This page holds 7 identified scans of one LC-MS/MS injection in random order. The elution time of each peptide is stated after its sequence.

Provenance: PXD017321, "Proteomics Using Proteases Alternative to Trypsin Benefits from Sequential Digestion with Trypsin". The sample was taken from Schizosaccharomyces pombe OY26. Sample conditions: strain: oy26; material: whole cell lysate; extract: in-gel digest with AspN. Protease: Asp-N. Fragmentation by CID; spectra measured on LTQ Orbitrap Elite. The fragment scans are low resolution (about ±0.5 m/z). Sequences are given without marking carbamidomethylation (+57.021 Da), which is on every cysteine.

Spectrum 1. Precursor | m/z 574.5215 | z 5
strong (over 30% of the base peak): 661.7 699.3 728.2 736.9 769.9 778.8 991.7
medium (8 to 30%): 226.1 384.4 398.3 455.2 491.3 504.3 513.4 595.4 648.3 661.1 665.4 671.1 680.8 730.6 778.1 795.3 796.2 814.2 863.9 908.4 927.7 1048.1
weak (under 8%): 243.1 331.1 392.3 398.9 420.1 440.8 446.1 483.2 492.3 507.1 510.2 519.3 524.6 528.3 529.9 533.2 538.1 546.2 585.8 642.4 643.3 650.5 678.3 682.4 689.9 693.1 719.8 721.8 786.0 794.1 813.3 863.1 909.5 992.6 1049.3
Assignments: {"392.3": "y3+", "491.3": "y4+", "650.5": "y12++", "728.2": "y20+++", "814.2": "b15++", "863.9": "b16++", "927.7": "b17++", "991.7": "b18++", "1048.1": "b19++", "699.3": "b19+++", "736.9": "b20+++", "769.9": "b21+++", "661.7": "b18+++ or y6+", "492.3": "y4+ isotope"}
Proposed peptide: DGQTREHALLAYTLGVKQLIVAVNKM (almost certain)
Retention time: 107.2 min

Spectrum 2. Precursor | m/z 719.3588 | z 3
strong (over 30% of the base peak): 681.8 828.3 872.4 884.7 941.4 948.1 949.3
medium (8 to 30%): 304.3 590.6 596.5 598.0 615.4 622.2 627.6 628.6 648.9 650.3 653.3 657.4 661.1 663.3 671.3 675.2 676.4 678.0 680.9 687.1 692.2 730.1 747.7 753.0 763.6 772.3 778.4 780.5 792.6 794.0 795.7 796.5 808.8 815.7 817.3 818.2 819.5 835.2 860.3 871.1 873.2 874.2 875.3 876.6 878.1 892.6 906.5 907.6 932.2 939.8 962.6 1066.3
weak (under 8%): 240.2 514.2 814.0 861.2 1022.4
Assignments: {"615.4": "y5+", "815.7": "y7+", "962.6": "y8+", "872.4": "y15++", "941.4": "y16++", "514.2": "b4+", "835.2": "b7+", "906.5": "b8+", "1066.3": "b9+", "598.0": "b10++", "671.3": "b11++", "828.3": "b14++", "884.7": "b15++", "949.3": "b16++", "817.3": "b7-H2O+", "907.6": "b8+ isotope"}
Proposed peptide: DCHTAHIACKFAELIEKI (almost certain)
Retention time: 91.6 min

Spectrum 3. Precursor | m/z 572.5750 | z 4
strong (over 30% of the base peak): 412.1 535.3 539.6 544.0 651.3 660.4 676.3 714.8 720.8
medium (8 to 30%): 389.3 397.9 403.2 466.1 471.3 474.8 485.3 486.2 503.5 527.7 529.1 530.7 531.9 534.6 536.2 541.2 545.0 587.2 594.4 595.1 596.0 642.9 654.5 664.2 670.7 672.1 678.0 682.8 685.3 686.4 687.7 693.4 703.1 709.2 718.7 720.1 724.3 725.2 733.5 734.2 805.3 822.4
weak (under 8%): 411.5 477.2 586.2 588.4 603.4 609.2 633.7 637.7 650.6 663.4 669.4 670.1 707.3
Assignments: {"389.3": "y3+", "603.4": "y9++", "660.4": "y10++", "733.5": "y11++", "535.3": "y12+++", "685.3": "b6+", "822.4": "b7+", "412.1": "b7++", "714.8": "b17+++", "686.4": "b6+ isotope"}
Proposed peptide: DSRLVNHFIQEFKRKNKK (almost certain)
Retention time: 53.1 min

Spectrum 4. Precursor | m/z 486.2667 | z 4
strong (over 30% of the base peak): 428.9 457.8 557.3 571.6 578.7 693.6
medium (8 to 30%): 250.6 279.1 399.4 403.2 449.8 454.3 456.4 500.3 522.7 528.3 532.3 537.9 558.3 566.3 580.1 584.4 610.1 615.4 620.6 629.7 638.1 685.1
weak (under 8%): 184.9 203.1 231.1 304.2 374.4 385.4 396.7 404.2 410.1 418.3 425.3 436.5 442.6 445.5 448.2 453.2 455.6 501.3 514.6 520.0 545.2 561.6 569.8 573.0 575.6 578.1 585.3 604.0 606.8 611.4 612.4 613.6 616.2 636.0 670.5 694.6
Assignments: {"403.2": "y3+", "500.3": "y4+", "250.6": "y4++", "557.3": "y5+", "449.8": "y8++", "584.4": "y10++", "537.9": "y14+++", "571.6": "y15+++", "231.1": "b2+", "522.7": "b9++", "580.1": "b10++", "629.7": "b11++", "693.6": "b12++", "203.1": "a2+", "279.1": "y5++ or b5-H2O++", "501.3": "y4+ isotope", "558.3": "y5+ isotope"}
Proposed peptide: DDTSRSIIRNVKGPVRE (almost certain)
Retention time: 51.1 min

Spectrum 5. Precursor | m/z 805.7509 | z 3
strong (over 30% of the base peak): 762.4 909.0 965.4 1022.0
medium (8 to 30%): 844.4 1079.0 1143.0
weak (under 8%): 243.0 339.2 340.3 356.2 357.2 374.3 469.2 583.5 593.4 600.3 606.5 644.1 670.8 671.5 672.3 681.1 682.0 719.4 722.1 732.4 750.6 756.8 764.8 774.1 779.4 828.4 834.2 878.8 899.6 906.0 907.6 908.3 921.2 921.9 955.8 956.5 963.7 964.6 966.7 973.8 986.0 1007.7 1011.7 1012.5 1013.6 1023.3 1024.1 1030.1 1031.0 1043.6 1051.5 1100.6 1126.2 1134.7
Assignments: {"374.3": "y3+", "965.4": "b17++", "1022.0": "b18++", "1079.0": "b19++", "1143.0": "b20++", "762.4": "b20+++", "1012.5": "b18-H2O++"}
Proposed peptide: DAQSGAEREIQRTMLELLNQL (almost certain)
Retention time: 132.1 min

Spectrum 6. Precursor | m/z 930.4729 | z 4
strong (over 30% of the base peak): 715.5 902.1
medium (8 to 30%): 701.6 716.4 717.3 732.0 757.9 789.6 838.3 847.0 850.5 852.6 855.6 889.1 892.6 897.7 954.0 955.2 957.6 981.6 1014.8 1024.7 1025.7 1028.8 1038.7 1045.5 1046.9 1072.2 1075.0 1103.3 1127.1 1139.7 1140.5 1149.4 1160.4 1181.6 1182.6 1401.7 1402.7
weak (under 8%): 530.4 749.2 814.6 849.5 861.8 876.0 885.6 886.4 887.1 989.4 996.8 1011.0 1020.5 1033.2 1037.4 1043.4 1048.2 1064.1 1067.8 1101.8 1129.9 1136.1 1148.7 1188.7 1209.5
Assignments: {"530.4": "y5+", "715.5": "y7+", "852.6": "y8+", "1181.6": "y12+", "1401.7": "y14+", "701.6": "y14++", "814.6": "y16++", "1014.8": "y20++", "1024.7": "b8+", "1139.7": "b9+", "789.6": "b12++", "1011.0": "b16++", "1046.9": "b17++", "1103.3": "b18++", "1020.5": "y10-NH3+", "716.4": "y7+ isotope", "1140.5": "b9+ isotope", "1182.6": "y12+ isotope", "1402.7": "y14+ isotope"}
Proposed peptide: DWPREKLVDYFKNDTLAIIGYGSQGHGQGLNAR (almost certain)
Retention time: 102.6 min

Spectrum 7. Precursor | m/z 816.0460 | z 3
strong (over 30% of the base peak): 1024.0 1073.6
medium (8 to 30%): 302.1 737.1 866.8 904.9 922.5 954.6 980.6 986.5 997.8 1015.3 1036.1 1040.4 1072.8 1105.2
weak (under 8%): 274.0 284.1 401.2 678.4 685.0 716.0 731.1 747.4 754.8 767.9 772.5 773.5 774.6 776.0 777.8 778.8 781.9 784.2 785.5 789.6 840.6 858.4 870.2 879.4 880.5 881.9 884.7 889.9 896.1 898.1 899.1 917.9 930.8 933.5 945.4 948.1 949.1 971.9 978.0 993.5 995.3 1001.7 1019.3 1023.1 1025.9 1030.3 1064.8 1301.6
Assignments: {"866.8": "y16++", "1072.8": "y20++", "302.1": "b2+", "401.2": "b3+", "898.1": "b16++", "1040.4": "b19++", "737.1": "b20+++", "1015.3": "y19-NH3++", "284.1": "b2-H2O+", "274.0": "a2+"}
Proposed peptide: DWVGEQGAGHYVKMVHNGIEYG (almost certain)
Retention time: 81.9 min